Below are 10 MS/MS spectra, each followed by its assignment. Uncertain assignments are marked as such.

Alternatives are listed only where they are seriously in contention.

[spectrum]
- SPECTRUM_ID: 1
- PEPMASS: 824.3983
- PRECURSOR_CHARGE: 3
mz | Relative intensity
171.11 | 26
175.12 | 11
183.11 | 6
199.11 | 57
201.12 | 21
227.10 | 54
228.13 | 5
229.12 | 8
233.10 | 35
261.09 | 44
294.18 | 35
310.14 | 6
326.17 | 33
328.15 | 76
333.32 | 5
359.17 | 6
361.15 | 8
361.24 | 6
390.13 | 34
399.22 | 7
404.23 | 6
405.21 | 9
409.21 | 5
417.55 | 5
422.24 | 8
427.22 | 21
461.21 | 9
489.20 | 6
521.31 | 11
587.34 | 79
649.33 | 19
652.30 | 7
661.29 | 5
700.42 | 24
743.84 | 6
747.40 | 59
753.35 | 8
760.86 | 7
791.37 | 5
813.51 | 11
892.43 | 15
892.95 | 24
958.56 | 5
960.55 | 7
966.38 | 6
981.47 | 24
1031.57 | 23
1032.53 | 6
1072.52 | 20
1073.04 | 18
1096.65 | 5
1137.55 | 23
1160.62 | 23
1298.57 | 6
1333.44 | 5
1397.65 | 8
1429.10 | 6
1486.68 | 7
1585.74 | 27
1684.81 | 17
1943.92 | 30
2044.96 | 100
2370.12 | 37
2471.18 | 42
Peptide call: TPEVTC[+57.0215]VVVDVSH[+57.0215]EDPEVQFK [40%]; or TPEVTC[+57.0215]VVVDVSHE[+57.0215]DPEVQFK [15%]; or TPEVTC[+57.0215]VVVDVSHED[+57.0215]PEVQFK [10%]; or TPEVTC[+57.0215]VVVD[+57.0215]VSHEDPEVQFK [5%]
Positional isomers that this scan does not fully resolve.
Peak labels (best match): a2 = 171.11 | int VT-H2O = 183.11 | b2 = 199.11 | int VT = 201.12 | int PE = 227.10 | int VQ = 228.13 | int EV = 229.12 | y2 = 294.18 | b3-H2O = 310.14 | int PEV = 326.17 | b3 = 328.15 | int C[+57.0215]VV = 359.17 | int VTC[+57.0215] = 361.15 | a4 = 399.22 | y3-NH3 = 405.21 | b4-H2O = 409.21 | y3 = 422.24 | b4 = 427.22 | y4 = 521.31 | y12++ = 743.84 | y6 = 747.40 | y18++ = 1072.52 | y12 = 1486.68 | y13 = 1585.74 | y14 = 1684.81 | y16 = 1943.92 | y17 = 2044.96 | y20 = 2370.12 | precursor = 2471.18

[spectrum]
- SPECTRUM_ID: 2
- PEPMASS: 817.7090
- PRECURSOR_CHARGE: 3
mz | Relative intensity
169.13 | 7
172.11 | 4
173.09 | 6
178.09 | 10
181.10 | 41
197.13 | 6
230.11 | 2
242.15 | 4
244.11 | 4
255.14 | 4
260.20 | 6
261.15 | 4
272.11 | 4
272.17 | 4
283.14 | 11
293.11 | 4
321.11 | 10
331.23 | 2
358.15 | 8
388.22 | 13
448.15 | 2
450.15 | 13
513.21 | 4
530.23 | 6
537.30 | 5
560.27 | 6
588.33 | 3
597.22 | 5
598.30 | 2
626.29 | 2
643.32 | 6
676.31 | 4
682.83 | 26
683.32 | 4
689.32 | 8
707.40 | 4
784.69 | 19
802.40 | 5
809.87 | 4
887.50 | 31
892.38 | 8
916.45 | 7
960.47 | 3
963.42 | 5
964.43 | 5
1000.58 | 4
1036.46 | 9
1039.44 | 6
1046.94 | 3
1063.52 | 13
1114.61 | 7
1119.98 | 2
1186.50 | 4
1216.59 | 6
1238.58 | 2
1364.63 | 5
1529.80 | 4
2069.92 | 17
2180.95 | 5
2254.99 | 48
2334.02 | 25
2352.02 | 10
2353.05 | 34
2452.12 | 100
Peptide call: VPGQGSSEDDLQEEEQIEQAIK with a sodium ion in place of a proton (+21.982 Da) (unlocalised) [40%]
Peak labels: a2 = 169.13 | b2 = 197.13 | y2 = 260.20 | int PGQ = 283.14 | y3 = 331.23 | y5 = 588.33 | y21+++ = 784.69 | y16++ = 963.42 | y10 = 1216.59 | y18 = 2069.92 | y19-NH3 = 2180.95 | y20 = 2254.99 | y21-H2O = 2334.02 | y21 = 2352.02

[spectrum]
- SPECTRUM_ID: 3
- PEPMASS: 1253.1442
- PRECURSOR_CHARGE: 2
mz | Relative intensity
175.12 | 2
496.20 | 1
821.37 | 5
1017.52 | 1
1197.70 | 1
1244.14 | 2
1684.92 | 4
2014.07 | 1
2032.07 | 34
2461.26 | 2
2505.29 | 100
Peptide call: VTASDPLDTLGSEGALSPGGVASLLR + a sodium ion in place of a proton (+21.982 Da) (site open) [40%]
Peak labels: y1 = 175.12 | b5 = 496.20 | b8 = 821.37 | y13 = 1197.70 | precursor-H2O++ = 1244.14 | y18 = 1684.92 | precursor = 2505.29

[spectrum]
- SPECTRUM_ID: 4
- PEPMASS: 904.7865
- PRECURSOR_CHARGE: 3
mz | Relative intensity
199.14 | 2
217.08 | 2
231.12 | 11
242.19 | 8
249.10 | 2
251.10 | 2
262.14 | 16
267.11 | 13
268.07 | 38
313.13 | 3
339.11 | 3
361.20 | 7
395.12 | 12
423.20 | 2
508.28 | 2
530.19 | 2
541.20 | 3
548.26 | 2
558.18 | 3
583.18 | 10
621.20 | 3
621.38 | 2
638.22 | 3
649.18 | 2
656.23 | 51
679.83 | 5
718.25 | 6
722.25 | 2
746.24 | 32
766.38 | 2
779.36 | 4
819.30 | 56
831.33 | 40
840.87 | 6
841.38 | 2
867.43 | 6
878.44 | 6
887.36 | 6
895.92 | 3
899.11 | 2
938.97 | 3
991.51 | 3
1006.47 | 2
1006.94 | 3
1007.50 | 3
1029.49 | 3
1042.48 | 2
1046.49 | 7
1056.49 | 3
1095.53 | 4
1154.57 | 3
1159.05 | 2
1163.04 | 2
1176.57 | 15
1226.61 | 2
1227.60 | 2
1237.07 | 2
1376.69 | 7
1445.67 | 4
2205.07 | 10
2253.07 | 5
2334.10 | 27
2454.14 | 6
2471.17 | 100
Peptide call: no peptide assigned

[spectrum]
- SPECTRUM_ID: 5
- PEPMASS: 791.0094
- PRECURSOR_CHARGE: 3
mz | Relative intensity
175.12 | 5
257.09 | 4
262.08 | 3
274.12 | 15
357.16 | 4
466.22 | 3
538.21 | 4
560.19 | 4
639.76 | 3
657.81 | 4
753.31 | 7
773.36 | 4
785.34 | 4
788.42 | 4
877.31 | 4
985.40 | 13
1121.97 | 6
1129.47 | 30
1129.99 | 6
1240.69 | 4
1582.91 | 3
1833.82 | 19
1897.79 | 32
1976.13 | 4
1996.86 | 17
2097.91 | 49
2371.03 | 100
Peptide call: LC[+57.0215]TVATLRETYGEMADC[+57.0215]C[+57.0215]AK plus a sodium ion in place of a proton (+21.982 Da), site not determined [40%]
Peak labels: int C[+57.0215]T = 262.08 | b2 = 274.12 | b3-H2O = 357.16 | y4 = 538.21 | y19+++ = 753.31 | precursor-NH3+++ = 785.34 | y7 = 877.31 | y19++ = 1129.47 | b16 = 1833.82 | y16 = 1897.79 | y17 = 1996.86 | y18 = 2097.91 | precursor = 2371.03

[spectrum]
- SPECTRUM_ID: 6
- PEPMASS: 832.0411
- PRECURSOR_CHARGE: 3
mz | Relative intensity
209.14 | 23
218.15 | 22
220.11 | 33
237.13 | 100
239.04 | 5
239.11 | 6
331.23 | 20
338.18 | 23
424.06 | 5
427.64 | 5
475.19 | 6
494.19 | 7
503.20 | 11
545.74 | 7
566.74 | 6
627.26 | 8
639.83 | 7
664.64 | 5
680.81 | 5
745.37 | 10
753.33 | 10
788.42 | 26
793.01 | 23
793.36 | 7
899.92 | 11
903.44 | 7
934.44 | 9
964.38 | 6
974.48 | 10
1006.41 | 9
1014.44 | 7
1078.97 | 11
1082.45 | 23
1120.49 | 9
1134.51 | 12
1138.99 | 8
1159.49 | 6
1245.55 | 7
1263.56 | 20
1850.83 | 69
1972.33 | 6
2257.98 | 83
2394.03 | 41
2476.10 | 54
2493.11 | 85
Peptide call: no peptide assigned

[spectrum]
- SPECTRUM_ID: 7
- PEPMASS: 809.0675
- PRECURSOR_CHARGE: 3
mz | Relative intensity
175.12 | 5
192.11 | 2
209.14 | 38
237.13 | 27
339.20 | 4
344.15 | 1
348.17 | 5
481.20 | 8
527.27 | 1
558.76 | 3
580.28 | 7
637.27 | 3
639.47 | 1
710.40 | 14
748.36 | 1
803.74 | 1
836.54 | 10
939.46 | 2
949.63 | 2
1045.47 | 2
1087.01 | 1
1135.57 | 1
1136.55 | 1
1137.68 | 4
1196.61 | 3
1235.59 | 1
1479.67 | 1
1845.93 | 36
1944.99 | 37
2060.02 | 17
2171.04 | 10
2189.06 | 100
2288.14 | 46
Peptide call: no reliable match

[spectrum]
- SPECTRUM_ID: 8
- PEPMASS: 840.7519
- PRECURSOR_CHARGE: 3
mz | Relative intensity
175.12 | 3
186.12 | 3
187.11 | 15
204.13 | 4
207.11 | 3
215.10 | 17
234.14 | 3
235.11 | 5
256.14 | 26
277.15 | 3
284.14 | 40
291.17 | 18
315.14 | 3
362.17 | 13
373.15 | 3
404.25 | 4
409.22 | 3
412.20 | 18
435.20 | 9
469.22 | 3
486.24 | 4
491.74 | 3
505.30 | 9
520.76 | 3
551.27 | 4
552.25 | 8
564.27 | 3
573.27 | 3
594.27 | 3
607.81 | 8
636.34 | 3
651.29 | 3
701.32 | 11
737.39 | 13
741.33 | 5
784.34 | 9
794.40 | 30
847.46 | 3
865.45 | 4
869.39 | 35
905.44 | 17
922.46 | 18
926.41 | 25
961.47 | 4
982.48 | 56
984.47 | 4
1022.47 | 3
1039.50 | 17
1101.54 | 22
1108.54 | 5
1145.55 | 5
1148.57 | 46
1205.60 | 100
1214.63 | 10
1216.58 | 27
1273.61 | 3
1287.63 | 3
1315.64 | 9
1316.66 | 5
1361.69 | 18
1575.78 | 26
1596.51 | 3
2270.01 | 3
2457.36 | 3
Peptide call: unidentified

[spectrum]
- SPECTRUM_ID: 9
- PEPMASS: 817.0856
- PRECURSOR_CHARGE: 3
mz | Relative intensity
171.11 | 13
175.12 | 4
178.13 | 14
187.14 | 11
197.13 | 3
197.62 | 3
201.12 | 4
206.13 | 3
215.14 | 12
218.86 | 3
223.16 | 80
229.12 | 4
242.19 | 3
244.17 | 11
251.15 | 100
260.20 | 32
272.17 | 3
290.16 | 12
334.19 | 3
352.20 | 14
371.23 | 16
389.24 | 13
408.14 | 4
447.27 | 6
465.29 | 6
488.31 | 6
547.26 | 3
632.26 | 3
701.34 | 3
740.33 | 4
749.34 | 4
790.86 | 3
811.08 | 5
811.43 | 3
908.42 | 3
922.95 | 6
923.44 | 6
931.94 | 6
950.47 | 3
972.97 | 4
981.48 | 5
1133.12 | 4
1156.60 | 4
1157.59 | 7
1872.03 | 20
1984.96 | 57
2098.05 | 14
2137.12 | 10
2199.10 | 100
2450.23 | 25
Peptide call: HLTIPYFRDEELSC[+57.0215]TVVELK [90%]
Peak labels: int LT-CO = 187.14 | int LT-H2O = 197.13 | int LS = 201.12 | int LT = 215.14 | a2 = 223.16 | int VE = 229.12 | y2-H2O = 242.19 | b2 = 251.15 | y2 = 260.20 | b3-H2O = 334.19 | b3 = 352.20 | y3-H2O = 371.23 | y3 = 389.24 | b4-H2O = 447.27 | b4 = 465.29 | y4 = 488.31 | b11++ = 701.34 | precursor-H2O+++ = 811.08 | b15-NH3++ = 923.44 | b15++ = 931.94 | b16-NH3++ = 972.97 | b16++ = 981.48 | y19++ = 1156.60 | y16 = 1984.96 | y17 = 2098.05 | y18 = 2199.10

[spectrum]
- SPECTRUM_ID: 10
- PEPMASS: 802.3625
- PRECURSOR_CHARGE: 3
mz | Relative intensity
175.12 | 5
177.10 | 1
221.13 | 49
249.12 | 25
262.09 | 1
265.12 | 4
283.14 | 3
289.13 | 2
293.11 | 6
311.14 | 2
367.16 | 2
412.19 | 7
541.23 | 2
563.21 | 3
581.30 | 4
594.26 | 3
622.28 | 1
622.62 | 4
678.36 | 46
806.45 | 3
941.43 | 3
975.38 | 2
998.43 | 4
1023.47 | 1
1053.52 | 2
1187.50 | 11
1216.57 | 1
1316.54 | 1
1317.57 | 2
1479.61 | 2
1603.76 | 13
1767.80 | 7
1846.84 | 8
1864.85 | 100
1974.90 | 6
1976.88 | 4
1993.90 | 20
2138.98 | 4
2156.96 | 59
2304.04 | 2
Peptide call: TFYEPGEEITYSC[+57.0215]KPGYVSR with a sodium ion in place of a proton (+21.982 Da); the site is not settled [90%]
Peak labels: y1 = 175.12 | a2 = 221.13 | b2 = 249.12 | int E[+21.9819]I = 265.12 | int FY-CO = 283.14 | int C[+57.0215]K = 289.13 | int YE = 293.11 | int FY = 311.14 | b3 = 412.19 | b4 = 541.23 | y5 = 581.30 | y6 = 678.36 | y7 = 806.45 | b8 = 975.38 | y9 = 1053.52 | y10 = 1216.57 | y15 = 1767.80 | y16-H2O = 1846.84 | y16 = 1864.85 | y17-NH3 = 1976.88 | y17 = 1993.90 | y18 = 2156.96 | y19 = 2304.04

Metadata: Source species: Homo sapiens. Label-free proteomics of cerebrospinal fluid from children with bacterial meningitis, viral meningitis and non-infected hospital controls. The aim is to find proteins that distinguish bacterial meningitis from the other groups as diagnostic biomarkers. Protein digestion was performed with trypsin. Acquired on Q Exactive. Peaks come from MaxQuant's processed lists, in which most multiply charged fragments are given as 1+.